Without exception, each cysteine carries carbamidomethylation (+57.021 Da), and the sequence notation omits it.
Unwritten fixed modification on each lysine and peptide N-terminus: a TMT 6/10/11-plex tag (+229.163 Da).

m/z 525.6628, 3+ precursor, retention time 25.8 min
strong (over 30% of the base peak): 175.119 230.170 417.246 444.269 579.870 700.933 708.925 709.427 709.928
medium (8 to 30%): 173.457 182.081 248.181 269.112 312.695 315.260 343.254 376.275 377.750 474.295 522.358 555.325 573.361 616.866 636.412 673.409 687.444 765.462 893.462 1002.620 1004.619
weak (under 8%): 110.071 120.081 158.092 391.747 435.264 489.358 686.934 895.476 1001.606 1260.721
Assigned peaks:
579.870,b6++
700.933,b8++
175.119,y1
417.246,y3
230.170,intact tag
616.866,y8++
636.412,b7++
343.254,b1
573.361,b3
474.295,b2
522.358,b5++
315.260,a1
1002.620,y6
158.092,y1-NH3
Top hit: IMVIKDIER [99%]
Mods: only the fixed ones
Molecular formula: C65[13C]8H129N15[15N]2O18S
Theoretical neutral mass: 1573.9631 Da
Precursor neutral mass: 1573.967 Da
Residues whose order the peaks leave open: I4-K5

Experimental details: The specimen is from Homo sapiens. Proteolysis: trypsin. Data were collected with HCD fragmentation on Orbitrap Fusion.